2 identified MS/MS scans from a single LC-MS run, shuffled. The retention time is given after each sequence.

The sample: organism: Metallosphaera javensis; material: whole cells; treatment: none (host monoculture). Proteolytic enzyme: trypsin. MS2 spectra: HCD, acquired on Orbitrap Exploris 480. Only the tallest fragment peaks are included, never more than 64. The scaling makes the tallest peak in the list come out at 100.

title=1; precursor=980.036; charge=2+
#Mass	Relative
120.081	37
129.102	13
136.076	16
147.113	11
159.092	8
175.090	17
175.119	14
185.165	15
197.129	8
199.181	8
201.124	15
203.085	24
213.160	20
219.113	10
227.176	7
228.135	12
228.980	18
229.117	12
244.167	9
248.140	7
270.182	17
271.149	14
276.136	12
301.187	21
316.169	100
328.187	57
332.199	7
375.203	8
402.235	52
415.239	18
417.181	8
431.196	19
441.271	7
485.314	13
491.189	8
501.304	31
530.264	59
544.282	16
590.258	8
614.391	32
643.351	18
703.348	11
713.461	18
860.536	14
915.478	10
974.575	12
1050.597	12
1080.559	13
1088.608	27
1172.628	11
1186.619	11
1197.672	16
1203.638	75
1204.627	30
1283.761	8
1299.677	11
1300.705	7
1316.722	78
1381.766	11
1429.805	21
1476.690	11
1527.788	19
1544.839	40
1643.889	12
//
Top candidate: CVIVDIIDNNFVLVTGPK
Assignment confidence: 99%
Peaks accounted for: b3 at 316.169; y12 at 1316.722; y11 at 1203.638; b5 at 530.264; internal IVD at 328.187; y4 at 402.235; y14 at 1544.839; immonium F at 120.081; y6 at 614.391; y5 at 501.304; y10 at 1088.608; b2 at 203.085; y13 at 1429.805; y3 at 301.187; internal VI at 213.160; y14-NH3 at 1527.788; y7 at 713.461; b6 at 643.351; b4 at 415.239; a2 at 175.090; internal VI-CO at 185.165; internal VT at 201.124; y8 at 860.536; y1-H2O at 129.102; y9 at 974.575; y15 at 1643.889; internal DI at 229.117; y12-NH3 at 1299.677; y1 at 147.113; y11-NH3 at 1186.619; y2 at 244.167; internal II-CO at 199.181; internal DNNF at 491.189; internal IVDI at 441.271; internal II at 227.176
RT: 82.3 min

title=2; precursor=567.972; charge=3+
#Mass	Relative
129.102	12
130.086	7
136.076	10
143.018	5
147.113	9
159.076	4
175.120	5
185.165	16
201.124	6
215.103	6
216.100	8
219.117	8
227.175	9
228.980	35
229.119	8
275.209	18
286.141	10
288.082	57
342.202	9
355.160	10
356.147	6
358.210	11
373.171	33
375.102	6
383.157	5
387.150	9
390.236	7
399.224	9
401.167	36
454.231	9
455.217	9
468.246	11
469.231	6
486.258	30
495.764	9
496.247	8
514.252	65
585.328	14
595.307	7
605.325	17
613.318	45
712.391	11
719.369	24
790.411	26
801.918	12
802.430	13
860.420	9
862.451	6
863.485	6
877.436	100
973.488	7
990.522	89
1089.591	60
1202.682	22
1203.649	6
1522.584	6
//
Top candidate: VN(deam)GDLLVISANSQDKK
Assignment confidence: 99%
Peaks accounted for: y8 at 877.436; y9 at 990.522; y10 at 1089.591; internal N(deam)GD at 288.082; b6 at 613.318; internal N(deam)GDL at 401.167; y7 at 790.411; y6 at 719.369; y11 at 1202.682; y2 at 275.209; y5 at 605.325; a6 at 585.328; y15(2+) at 801.918; y1-H2O at 129.102; b7 at 712.391; internal GDL at 286.141; b4 at 387.150; y9(2+) at 495.764; internal LL at 227.175; internal GDLL at 399.224; internal DLL at 342.202; y1 at 147.113; y8-NH3 at 860.420; internal SQ at 216.100; internal DL at 229.119; y1-NH3 at 130.086; y9-NH3 at 973.488; y3 at 390.236; b6-H2O at 595.307; internal IS at 201.124; b2 at 215.103; internal SA at 159.076
RT: 41.2 min